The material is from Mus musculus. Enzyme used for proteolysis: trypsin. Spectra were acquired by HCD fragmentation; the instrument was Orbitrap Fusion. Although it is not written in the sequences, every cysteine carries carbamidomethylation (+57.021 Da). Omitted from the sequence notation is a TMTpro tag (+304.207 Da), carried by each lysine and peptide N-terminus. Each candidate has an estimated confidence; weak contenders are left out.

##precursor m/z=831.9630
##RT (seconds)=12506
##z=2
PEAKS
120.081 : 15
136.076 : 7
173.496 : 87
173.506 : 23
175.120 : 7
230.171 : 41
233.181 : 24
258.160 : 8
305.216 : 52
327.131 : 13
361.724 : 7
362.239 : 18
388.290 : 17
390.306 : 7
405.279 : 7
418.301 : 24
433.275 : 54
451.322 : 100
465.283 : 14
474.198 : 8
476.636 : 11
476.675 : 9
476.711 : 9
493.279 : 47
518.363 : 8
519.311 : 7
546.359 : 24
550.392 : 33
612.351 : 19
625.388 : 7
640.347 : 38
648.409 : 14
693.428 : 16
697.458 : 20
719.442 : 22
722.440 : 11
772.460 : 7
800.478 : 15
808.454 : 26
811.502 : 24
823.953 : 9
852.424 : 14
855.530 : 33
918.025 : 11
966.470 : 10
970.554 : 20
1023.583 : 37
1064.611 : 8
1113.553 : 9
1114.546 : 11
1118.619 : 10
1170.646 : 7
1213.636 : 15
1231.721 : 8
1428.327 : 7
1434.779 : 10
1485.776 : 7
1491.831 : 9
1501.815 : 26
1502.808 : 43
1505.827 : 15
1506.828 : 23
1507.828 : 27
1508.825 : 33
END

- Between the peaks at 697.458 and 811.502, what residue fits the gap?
  Gap 114.044: asparagine (N), residue mass 114.043.

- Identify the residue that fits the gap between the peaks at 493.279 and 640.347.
  The match is phenylalanine (F): gap 147.068, residue mass 147.068.

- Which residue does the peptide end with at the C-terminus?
  It is lysine (K).

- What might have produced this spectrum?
  GMFPDNFVK
Certainty: 99%

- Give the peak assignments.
  immonium F 120.081, tag ion 305.216, int PDN 327.131, b1 362.239, y1 451.322, a2 465.283, int FPDN 474.198, b2 493.279, y2 550.392, a3 612.351, b3 640.347, y3 697.458, y4 811.502, b5 852.424, b6 966.470, y6 1023.583, b7 1113.553, b7 M+1 1114.546, y7 1170.646